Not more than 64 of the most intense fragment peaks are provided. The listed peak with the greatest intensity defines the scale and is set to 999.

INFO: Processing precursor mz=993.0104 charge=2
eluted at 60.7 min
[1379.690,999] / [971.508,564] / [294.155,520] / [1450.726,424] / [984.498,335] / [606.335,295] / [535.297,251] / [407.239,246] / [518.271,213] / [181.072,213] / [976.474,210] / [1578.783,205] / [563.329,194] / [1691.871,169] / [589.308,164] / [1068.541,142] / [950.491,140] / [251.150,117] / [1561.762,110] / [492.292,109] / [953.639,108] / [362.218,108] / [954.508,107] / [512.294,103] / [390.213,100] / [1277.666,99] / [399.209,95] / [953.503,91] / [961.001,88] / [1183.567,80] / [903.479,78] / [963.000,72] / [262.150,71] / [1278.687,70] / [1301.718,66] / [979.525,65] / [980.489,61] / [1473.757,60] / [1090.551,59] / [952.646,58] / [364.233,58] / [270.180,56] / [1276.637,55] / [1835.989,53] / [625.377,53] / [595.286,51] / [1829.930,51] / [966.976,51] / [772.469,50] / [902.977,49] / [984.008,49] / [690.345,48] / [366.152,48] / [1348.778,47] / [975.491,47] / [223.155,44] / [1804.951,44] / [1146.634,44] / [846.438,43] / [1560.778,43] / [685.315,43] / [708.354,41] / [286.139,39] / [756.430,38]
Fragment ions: b1 = 181.072, internal LH-CO = 223.155, internal LH = 251.150, y2 = 262.150, b2 = 294.155, internal ILH = 364.233, y3 = 399.209, b3 = 407.239, y4 = 512.294, b4-NH3 = 518.271, b4 = 535.297, b5-NH3 = 589.308, b5 = 606.335, y5 = 625.377, y12^2 = 690.345, y15^2 = 846.438, y16^2 = 902.977, y16^2 M+1 = 903.479, precursor-H2O^2 = 984.008, precursor-NH3^2 = 984.498, y9 = 1068.541, y10 = 1183.567, y12 = 1379.690, y13 = 1450.726, y14-H2O = 1560.778, y14-NH3 = 1561.762, y14 = 1578.783, y15 = 1691.871, y16 = 1804.951
Call: [+43.0058]-HLLQAPVDDAQEILHSR (99%)
PTMs: carbamylation on the N-terminus
Calculated mass: 1984.0126 Da
Mass error: -3.2 ppm
Explained intensity: 63%
Bonds covered: 11 of 16
Organism: Homo sapiens
Neutral mass: 1984.006 Da

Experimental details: Sample organism: Homo sapiens. Sample conditions: strain: BT-474; material: cultured breast cancer cells; extract: full proteome, hydrophilic strong anion exchange fractionation; fraction: 12. The protease here was trypsin. Fragmentation mode: HCD.